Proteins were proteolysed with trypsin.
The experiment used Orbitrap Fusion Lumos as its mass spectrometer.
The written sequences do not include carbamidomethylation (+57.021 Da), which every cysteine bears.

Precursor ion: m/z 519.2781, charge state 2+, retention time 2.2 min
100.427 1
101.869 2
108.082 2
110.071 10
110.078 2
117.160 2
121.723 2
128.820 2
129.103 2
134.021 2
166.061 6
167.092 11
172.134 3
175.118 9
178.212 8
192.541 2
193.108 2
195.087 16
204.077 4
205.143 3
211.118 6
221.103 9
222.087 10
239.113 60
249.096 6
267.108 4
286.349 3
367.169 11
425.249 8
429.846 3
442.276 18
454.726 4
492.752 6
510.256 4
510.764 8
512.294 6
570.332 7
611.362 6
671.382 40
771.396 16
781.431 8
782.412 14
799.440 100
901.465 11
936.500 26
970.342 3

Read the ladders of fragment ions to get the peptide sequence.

Precursor: m/z 519.2781; charge: 2+; neutral mass: 1036.542 Da.

y-ion ladder, read starting at the C-terminus, from H2O plus a proton (19.018):
y1 175.118: +156.100 = R
y 442.276: +267.158 = an unresolved gap
y 570.332: +128.056 = Q
y 671.382: +101.050 = T
y 799.440: +128.058 = Q
y 936.500: +137.060 = H
Delta mass, final y ion to intact peptide (MH+): 101.05 = T

Take a proton (1.007) as the start and read the b series from the N-terminus:
b2 239.113: +238.106 = a gap, perhaps H + T
b3 367.169: +128.056 = Q

Sequence with mass gaps: THQTQ(267.158 Da)R.

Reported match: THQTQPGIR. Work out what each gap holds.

267.158: PGI, 267.158 by calculation
The peptide's calculated mass is 1036.541 Da.

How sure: very high, 99%
Ion assignments: immonium H = 110.071 | y1 = 175.118 | a2 = 211.118 | b2-H2O = 221.103 | b2 = 239.113 | b3 = 367.169 | y4-NH3 = 425.249 | y4 = 442.276 | parent-NH3++ = 510.764 | y5 = 570.332 | y6 = 671.382 | y7-H2O = 781.431 | y7-NH3 = 782.412 | y7 = 799.440 | y8 = 936.500